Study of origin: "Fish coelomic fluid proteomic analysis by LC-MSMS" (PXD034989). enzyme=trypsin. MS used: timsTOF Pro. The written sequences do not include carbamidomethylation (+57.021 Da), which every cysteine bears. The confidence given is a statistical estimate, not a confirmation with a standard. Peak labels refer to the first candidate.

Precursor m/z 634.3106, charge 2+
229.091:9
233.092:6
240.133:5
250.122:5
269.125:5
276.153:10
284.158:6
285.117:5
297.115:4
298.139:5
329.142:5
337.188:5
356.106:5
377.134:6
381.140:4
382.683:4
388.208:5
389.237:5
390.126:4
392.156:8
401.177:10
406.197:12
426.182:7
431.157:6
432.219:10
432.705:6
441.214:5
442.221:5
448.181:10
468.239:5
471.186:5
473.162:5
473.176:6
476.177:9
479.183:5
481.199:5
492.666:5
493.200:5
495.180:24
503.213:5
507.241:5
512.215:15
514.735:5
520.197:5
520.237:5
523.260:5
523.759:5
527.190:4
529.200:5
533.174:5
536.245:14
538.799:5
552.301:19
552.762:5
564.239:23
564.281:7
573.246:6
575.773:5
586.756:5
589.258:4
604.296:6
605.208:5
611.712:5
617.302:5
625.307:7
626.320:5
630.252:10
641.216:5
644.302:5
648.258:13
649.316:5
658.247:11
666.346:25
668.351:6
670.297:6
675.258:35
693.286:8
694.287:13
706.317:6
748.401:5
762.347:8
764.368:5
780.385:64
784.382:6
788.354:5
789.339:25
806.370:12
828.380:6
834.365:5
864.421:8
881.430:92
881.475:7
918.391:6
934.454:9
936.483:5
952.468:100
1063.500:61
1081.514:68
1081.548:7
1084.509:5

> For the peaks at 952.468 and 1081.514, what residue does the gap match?
A residue mass of 129.043, that of glutamate (E), matches the observed gap of 129.046.

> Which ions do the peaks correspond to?
- 229.09: int. NN
- 276.15: y2
- 298.14: b3-H2O
- 389.24: y3
- 392.16: int. NNY
- 401.18: int. ATNN
- 406.20: int. YLE
- 432.22: y7-H2O 2+
- 432.71: y7-NH3 2+
- 441.21: y7 2+
- 493.20: int. TNNY
- 520.24: int. NYLE
- 552.30: y4
- 625.31: precursor-H2O 2+
- 649.32: y5-NH3
- 666.35: y5
- 780.39: y6
- 881.43: y7
- 934.45: y8-H2O
- 952.47: y8
- 1063.50: y9-H2O
- 1081.51: y9

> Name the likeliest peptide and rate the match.
SVEATNNYLEK (prob. 99%)

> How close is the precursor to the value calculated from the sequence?
-2.0 ppm, based on a calculated m/z of 634.3119.